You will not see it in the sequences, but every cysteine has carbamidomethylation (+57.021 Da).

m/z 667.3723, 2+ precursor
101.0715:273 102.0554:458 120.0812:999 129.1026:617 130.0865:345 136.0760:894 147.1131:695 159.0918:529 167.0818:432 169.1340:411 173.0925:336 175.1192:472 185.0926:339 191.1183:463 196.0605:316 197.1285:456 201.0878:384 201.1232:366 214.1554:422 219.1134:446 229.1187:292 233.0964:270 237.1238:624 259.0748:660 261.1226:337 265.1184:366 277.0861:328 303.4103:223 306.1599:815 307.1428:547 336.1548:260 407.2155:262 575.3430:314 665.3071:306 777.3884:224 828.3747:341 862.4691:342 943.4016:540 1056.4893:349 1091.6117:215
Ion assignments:
Imm-Q 101.0715
Imm-E 102.0554
Imm-F 120.0812
y1-H2O+ 129.1026
y1-NH3+ 130.0865
y1+ 147.1131
a2+ 191.1183
b2+ 219.1134
y5+ 575.3430
Best candidate: AFAEQLVN[Deamidated]LTVK - 50%

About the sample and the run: Peptides were produced with trypsin as the protease. Precursor fragmentation: HCD.